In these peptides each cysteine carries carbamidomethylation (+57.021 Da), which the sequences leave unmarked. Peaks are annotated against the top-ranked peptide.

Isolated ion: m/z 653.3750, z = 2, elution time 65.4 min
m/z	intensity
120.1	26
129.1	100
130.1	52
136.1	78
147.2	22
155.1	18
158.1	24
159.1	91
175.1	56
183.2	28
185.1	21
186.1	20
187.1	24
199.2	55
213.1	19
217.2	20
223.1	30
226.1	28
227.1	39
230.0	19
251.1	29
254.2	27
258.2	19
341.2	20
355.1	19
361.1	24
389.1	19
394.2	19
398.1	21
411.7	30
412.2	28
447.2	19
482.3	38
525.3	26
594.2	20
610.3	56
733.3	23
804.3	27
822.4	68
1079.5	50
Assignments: 175.1 is y1 +R | 482.3 is y4 +HLG | 610.3 is y5 +K | 822.4 is y7 +PD | 411.7 is y7++ | 447.2 is y8++ +A | 1079.5 is y9 +W | 227.1 is b2 +II | 158.1 is y1-NH3 | 804.3 is y7-H2O | 199.2 is a2 | 159.1 is Imm-W
Top hit: IIWAPDKHLGR - very high, 99%
Mods: none; Molecular formula: C61H96N18O14; Mass error: +0.1 ppm; Explained intensity: 41%; Protein match: Quinolinate synthase (nadA, Q8X963); Protein positions: 173-183; Species: Escherichia coli; Residues the ladder does not order: P5-D6, H8-G10

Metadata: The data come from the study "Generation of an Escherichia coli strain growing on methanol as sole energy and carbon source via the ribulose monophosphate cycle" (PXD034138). The sample comes from Escherichia coli. The sample: material: cells. Digested with trypsin. The experiment used Orbitrap Fusion Lumos as its mass spectrometer. Fragment tolerance: 0.5 m/z.